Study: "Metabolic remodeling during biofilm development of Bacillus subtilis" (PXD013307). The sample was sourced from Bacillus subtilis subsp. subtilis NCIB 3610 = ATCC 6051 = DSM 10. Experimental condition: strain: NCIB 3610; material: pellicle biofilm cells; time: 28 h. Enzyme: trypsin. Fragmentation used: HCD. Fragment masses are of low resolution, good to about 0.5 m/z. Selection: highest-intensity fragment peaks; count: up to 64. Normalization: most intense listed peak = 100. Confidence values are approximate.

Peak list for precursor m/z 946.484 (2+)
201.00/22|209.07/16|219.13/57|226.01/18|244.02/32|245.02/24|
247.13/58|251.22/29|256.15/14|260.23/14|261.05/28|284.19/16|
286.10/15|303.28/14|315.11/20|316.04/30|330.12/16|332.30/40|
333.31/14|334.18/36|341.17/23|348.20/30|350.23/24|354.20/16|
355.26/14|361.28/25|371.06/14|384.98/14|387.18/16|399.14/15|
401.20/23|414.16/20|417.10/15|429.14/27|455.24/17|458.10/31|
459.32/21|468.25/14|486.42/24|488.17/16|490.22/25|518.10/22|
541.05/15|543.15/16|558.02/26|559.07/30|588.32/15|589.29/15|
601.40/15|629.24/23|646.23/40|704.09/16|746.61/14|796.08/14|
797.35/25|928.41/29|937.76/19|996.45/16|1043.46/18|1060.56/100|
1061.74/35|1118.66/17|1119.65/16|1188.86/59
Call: M[Oxidation]VSLAADQPGFLGVESVR
Estimated confidence: 0.99
Modified residues: oxidation on M1
Matched intensity: 33%
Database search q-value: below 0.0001
Taxon: Bacillus subtilis
Neutral mass: 1890.953 Da
Order not shown by the fragments: M1-V2, L4-D7, P9-L12, G13-V14, S16-R18
Peaks accounted for: a2 at 219.13, b2 at 247.13, y2-H2O at 256.15, b3 at 334.18, y3 at 361.28, b4-H2O at 429.14, y4 at 490.22, b6 or y5 at 589.29, y6 at 646.23, prec-H2O++ at 937.76, y10 at 1060.56, y10 iso1 at 1061.74, y11 at 1188.86